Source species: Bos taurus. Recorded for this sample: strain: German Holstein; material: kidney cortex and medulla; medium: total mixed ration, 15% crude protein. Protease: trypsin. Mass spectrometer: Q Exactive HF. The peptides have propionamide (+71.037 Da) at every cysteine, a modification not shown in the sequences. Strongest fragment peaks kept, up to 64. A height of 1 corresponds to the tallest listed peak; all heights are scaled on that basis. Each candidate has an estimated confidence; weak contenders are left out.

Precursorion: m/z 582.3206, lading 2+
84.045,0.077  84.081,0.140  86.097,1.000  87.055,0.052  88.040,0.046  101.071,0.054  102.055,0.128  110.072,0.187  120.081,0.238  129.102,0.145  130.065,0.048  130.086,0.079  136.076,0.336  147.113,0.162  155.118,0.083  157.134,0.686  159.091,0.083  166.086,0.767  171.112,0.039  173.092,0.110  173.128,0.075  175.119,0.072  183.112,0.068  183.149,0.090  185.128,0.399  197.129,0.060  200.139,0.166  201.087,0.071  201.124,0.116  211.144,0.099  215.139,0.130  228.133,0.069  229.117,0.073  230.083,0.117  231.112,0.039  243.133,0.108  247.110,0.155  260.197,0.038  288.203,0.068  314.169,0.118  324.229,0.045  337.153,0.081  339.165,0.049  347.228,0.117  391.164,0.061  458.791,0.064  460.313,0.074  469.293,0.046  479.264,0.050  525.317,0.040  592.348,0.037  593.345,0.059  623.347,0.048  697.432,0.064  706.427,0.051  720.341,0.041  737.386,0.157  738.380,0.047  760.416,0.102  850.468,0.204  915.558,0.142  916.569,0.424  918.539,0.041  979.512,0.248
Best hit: ALELNM(+31.99)ISLK
Estimated confidence: 90%
Precursor mass error: -0.1 ppm; Matched intensity: 44%; Protein match: Phosphoserine aminotransferase (PSAT1, A0A3S5ZPF7); Position in protein: 392-401; Species: Bos taurus; Precursor neutral mass: 1162.627 Da
Peak assignments:
147.113 y1
260.197 y2
347.228 y3
460.313 y4
623.347 y5
737.386 y6
850.468 y7
979.512 y8
185.128 b2
314.169 b3
129.102 y1-H2O
130.086 y1-NH3
157.134 a2
391.164 LNM(+31.99) internal
84.045 imm E-H2O
84.081 imm K-NH3
86.097 imm L/I
87.055 imm N
102.055 imm E